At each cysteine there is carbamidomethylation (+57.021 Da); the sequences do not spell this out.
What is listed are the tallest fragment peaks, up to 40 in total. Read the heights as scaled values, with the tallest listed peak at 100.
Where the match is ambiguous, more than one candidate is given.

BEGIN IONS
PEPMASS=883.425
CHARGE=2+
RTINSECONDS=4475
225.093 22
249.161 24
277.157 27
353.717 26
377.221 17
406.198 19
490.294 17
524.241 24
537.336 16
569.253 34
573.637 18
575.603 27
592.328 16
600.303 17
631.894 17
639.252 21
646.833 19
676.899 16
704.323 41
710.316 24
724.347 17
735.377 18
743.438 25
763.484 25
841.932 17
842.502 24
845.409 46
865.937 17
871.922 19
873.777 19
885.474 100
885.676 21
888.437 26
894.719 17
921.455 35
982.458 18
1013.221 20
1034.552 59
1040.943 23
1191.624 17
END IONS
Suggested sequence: YIEYYLVLDNGEFK
Match probability: 0.90
PTMs: none
Monoisotopic mass: 1764.8611 Da
Backbone bonds with an ion: 5 of 13
Residues the ladder does not order: Y1-I2, V7-K14
Fragment annotation: 921.455 is y8 | 1034.552 is y9 | 277.157 is b2 | 406.198 is b3 | 569.253 is b4 | 845.409 is b6 | 249.161 is a2

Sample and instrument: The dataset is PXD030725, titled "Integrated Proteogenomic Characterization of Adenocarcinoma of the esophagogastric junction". Sample from Homo sapiens. Experimental condition: material: esophagogastric junction tissue. Proteolytic enzyme: trypsin. The mass spectrometer used for acquisition was autoflex.